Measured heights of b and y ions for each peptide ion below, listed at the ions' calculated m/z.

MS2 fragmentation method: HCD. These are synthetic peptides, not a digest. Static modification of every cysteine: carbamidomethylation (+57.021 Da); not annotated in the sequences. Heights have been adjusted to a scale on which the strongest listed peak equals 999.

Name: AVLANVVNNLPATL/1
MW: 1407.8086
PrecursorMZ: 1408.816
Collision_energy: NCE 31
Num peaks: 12
171.1128 100 b2
233.1496 80 y2
284.1969 300 b3
355.2340 210 b4
401.2395 739 y4
469.2769 519 b5
514.3235 90 y5
568.3453 999 b6
667.4138 310 b7
781.4567 150 b8
895.4996 470 b9
1008.5837 779 b10

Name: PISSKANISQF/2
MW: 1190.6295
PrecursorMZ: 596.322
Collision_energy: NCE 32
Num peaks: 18
166.0863 410 y1
211.1441 669 b2
294.1448 160 y2
298.1761 170 b3
381.1768 150 y3
385.2082 70 b4
406.2372 130 b8^2
449.7533 190 b9^2
513.3031 100 b5
513.7825 90 b10^2
584.3402 130 b6
698.3832 310 b7
811.4672 310 b8
894.4680 120 y8
898.4993 270 b9
981.5000 999 y9
1026.5579 60 b10
1094.5841 190 y10

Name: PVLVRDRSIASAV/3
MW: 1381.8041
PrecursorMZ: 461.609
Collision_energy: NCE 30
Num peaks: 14
118.0863 400 y1
189.1234 110 y2
197.1284 60 b2
310.2125 10 b3
418.7587 20 b7^2
462.2747 50 b8^2
518.8167 40 b9^2
537.3067 30 y10^2
554.3353 170 b10^2
593.8488 579 y11^2
597.8513 989 b11^2
633.3699 999 b12^2
643.3830 460 y12^2
680.4090 30 b6

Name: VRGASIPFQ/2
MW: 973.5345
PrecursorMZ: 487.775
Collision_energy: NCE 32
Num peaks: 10
147.0764 679 y1
256.1768 20 b2
294.1448 190 y2
341.2057 10 b7^2
384.2354 10 b4
391.1976 300 y3
471.2674 190 b5
584.3515 999 b6
681.4042 10 b7
828.4727 300 b8

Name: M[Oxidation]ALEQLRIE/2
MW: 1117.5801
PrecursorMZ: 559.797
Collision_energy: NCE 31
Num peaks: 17
148.0604 70 y1
219.0798 629 b2
261.1445 90 y2
332.1638 559 b3
417.2456 300 y3
429.7287 160 b7^2
450.7611 40 y7^2
461.2065 80 b4
486.2708 50 b8^2
530.3297 300 y4
589.2650 40 b5
658.3882 490 y5
702.3491 20 b6
787.4308 999 y6
858.4502 80 b7
900.5149 839 y7
971.5520 210 y8

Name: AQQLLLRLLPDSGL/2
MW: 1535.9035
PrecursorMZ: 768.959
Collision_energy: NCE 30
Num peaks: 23
132.1019 146 y1
189.1234 67 y2
200.1030 180 b2
276.1554 90 y3
328.1616 157 b3
391.1823 34 y4
412.2610 56 b7^2
441.2456 79 b4
468.8031 11 b8^2
488.2351 999 y5
554.3297 22 b5
601.3192 90 y6
703.4117 79 b13^2
714.4033 22 y7
823.5148 90 b7
870.5043 101 y8
936.5989 146 b8
983.5884 135 y9
1049.6830 831 b9
1096.6725 135 y10
1209.7566 112 y11
1261.7627 34 b11
1337.8151 90 y12

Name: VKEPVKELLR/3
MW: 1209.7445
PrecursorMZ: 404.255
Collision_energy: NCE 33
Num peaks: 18
175.1190 420 y1
228.1707 160 b2
288.2030 170 y2
329.7159 130 y5^2
357.2133 140 b3
379.2502 60 y6^2
401.2871 460 y3
427.7766 609 y7^2
454.2660 130 b4
462.2816 10 b8^2
492.2979 50 y8^2
530.3297 999 y4
553.3344 20 b5
556.3453 220 y9^2
658.4246 819 y5
757.4930 280 y6
854.5458 799 y7
983.5884 100 y8

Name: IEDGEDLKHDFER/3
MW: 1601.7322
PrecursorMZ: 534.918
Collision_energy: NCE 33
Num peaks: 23
175.1190 320 y1
226.1186 20 y3^2
243.1339 300 b2
304.1616 30 y2
352.1616 130 y5^2
358.1609 30 b3
415.1823 30 b4
416.2090 90 y6^2
451.2299 250 y3
472.7511 210 y7^2
530.2645 110 y8^2
544.2249 20 b5
566.2569 210 y4
594.7858 40 y9^2
623.2966 500 y10^2
659.2519 20 b6
680.8101 999 y11^2
703.3158 669 y5
745.3313 709 y12^2
831.4108 230 y6
944.4948 70 y7
1059.5217 60 y8
1188.5643 10 y9